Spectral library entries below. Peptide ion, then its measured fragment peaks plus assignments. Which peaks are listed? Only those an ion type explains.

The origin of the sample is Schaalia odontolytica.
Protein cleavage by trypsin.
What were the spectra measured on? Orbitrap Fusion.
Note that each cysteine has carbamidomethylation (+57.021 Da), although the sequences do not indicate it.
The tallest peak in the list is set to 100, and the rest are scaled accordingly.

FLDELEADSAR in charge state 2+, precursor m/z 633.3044
120.0807 17 Imm-F
175.1192 3 y1
215.1391 1 internal EL-CO
217.0816 1 internal DE-CO
229.1170 2 internal LD
233.1645 25 a2
243.1325 1 internal EL
245.0762 4 internal DE
261.1591 6 b2
333.1876 8 y3
358.1598 5 internal LDE
376.1858 7 b3
448.2139 4 y4
477.2322 2 a4
505.2301 3 b4
519.2516 14 y5
630.2800 2 y6-H2O
648.2943 30 y6
761.3785 28 y7
872.4049 4 y8-H2O
890.4215 23 y8
987.4393 4 y9-H2O
1005.4472 100 y9
1118.5337 10 y10
Probability: 99%

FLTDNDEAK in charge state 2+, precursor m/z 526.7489
120.0806 34 Imm-F
129.1021 2 y1-H2O
147.1128 2 y1
201.1227 2 y2-NH3
215.1389 1 internal LT
218.1497 5 y2
233.1646 27 a2
261.1594 6 b2
329.1808 2 y3-H2O
347.1921 3 y3
359.1187 1 internal NDE
446.1517 2 internal TDND
462.2194 2 y4
576.2626 9 y5
691.2877 14 y6
774.3247 3 y7-H2O
775.3140 2 y7-NH3
792.3358 100 y7
887.4120 9 y8-H2O
905.4200 17 y8
Probability: 99%

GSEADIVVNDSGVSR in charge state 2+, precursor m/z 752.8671
127.0492 2 b2-H2O
175.1180 4 y1
201.0863 2 internal EA
201.1224 3 internal DI-CO
229.1165 3 internal DI
256.0922 5 b3-H2O
274.1023 4 b3
300.1531 3 internal ADI
345.1374 2 b4
442.1546 5 b5-H2O
458.2245 3 y9-NH3++
460.1672 8 b5
505.2740 13 y5
545.2552 3 a6
555.2386 3 b6-H2O
573.2504 8 b6
620.2985 7 y6
654.3098 4 b7-H2O
672.3199 2 b7
734.3425 28 y7
833.4105 74 y8
914.4614 2 y9-H2O
932.4794 100 y9
1045.5620 27 y10
1160.5864 32 y11
1231.6281 3 y12
Probability: 99%

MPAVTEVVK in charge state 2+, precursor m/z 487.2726
129.1022 3 y1-H2O
130.0862 2 y1-NH3
141.1022 3 internal PA-CO
147.1127 3 y1
169.0971 5 internal PA
201.1054 3 a2
229.0993 2 b2
246.1809 3 y2
268.1652 3 internal PAV
300.1371 4 b3
330.1655 3 internal VTE
345.2494 2 y3
369.2119 1 internal PAVT
429.2339 3 internal VTEV
474.2918 2 y4
498.2551 6 internal PAVTE
575.3392 13 y5
597.3239 12 internal PAVTEV
629.2959 2 b6
674.4076 22 y6
728.3599 1 b7
745.4453 40 y7
824.4863 1 y8-H2O
842.4971 100 y8
Probability: 99%